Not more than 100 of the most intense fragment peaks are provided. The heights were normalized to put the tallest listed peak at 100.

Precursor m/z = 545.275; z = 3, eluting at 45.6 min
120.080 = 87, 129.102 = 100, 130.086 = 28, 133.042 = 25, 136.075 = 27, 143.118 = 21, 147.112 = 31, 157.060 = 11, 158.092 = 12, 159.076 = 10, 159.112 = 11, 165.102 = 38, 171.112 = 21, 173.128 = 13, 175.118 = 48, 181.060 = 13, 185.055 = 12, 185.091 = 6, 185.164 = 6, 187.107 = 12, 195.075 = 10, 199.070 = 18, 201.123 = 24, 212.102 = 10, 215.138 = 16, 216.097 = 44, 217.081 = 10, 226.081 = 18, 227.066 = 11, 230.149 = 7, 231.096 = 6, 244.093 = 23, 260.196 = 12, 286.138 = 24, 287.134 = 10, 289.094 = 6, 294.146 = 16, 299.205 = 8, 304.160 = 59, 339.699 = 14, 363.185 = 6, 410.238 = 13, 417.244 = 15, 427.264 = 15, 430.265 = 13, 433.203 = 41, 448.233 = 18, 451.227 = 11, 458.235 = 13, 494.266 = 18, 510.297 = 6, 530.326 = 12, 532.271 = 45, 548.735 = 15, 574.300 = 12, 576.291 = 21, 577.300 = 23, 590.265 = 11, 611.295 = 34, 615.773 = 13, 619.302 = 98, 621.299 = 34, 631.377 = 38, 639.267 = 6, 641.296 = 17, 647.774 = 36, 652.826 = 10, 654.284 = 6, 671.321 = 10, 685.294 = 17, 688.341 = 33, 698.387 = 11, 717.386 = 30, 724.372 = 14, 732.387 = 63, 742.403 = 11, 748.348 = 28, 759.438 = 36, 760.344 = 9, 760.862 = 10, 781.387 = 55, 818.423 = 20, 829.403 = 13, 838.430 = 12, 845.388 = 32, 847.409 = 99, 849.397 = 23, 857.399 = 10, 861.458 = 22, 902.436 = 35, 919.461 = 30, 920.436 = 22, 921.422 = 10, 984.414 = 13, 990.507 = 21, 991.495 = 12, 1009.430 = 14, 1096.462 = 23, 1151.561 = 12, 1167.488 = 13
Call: KVAQM[+15.9949]NVDLSVEER [90%]
Chemical formula: C67H116N20O25S
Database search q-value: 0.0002
Organism: Mytilus edulis
Neutral mass: 1632.803 Da
What each peak is:
y1-NH3: 158.092
y1: 175.118
y2-NH3: 287.134
b3: 299.205
y2: 304.160
b4-NH3: 410.238
b4: 427.264
y3: 433.203
y4: 532.271
b5: 574.300
y5: 619.302
b6-NH3: 671.321
b6: 688.341
y6: 732.387
y7-H2O: 829.403
y7: 847.409
b8: 902.436

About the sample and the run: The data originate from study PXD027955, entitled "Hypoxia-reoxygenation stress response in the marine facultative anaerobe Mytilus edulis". Source organism: Mytilus edulis. Conditions of this sample: material: digestive gland mitochondria; extract: phosphoprotein enrichment; treatment: normoxic control. Proteins were subjected to digestion with trypsin. Instrument: Q Exactive.